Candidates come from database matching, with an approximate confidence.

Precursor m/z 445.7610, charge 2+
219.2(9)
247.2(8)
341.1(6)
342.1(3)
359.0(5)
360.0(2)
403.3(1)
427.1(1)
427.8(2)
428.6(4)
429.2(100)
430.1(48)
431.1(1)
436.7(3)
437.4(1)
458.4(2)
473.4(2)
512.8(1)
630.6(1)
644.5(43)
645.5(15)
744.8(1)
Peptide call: FVWTPLK
Estimated probability: 90%
Mods: none
Formula: C46H67N9O9
Monoisotopic mass: 889.5062 Da
Intensity explained: 30%
Ions assigned:
219.2(9) a2
247.2(8) b2
341.1(6) none
342.1(3) none
359.0(5) none
360.0(2) none
403.3(1) none
427.1(1) none
427.8(2) none
428.6(4) none
429.2(100) none
430.1(48) none
431.1(1) none
436.7(3) p-H2O^2+
437.4(1) none
458.4(2) none
473.4(2) none
512.8(1) none
630.6(1) none
644.5(43) y5
645.5(15) y5 M+1
744.8(1) none

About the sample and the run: This sample is of Selaginella moellendorffii origin. Recorded for this sample: run type: fraction series; material: green tissue; extract: native protein extract, size exclusion chromatography; fraction: SEC fraction 05. Digestion: trypsin. MS used: Orbitrap Fusion Lumos. Fragment masses are of low resolution, good to about 0.5 m/z.